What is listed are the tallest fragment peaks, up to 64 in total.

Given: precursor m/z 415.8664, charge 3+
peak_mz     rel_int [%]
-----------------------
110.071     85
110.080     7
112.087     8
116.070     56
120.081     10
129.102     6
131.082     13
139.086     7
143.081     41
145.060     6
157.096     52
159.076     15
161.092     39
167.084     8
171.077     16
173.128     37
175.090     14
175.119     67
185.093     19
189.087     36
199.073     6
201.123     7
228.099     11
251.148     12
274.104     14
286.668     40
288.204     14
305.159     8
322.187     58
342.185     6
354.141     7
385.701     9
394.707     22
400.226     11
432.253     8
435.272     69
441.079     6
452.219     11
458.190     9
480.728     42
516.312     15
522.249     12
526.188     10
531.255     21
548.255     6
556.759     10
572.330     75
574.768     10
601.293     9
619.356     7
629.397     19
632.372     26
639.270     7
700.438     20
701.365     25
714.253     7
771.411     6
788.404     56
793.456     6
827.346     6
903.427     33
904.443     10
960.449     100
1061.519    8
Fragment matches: y1 (175.12), y2 (322.19), y3 (435.27), y4 (572.33), y4^2 (286.67), y5 (701.37), y6 (788.40), y6^2 (394.71), y7 (903.43), y7^2 (452.22), y8 (960.45), y8^2 (480.73), y9^2 (531.26), y10^2 (574.77), b2 (185.09), b5 (458.19), y2-NH3 (305.16), y5-H2O^2 (342.19), y6-H2O^2 (385.70), y9-H2O^2 (522.25), b2-H2O (167.08), a2 (157.10), internal TG-CO (131.08), internal TG (159.08), internal ST-CO (161.09), internal ST-H2O (171.08), internal ST (189.09), internal HL (251.15), internal TGD (274.10), internal SEH (354.14), imm. H (110.07), imm. R-NH3 (112.09), imm. F (120.08)
Peptide candidates:
- PSTGDSEHLFR 99%
Formula: C53H80N16O19; Precursor mass error: -1.0 ppm; Intensity explained: 71%; Cleavages seen: 10 of 10; Protein match: Cadherin-related family member 2 (CDHR2, Q9BYE9); Neutral mass: 1244.577 Da; Residues the ladder does not order: none

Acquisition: Material from Homo sapiens was analysed. The protease used was trypsin. Fragmented using HCD.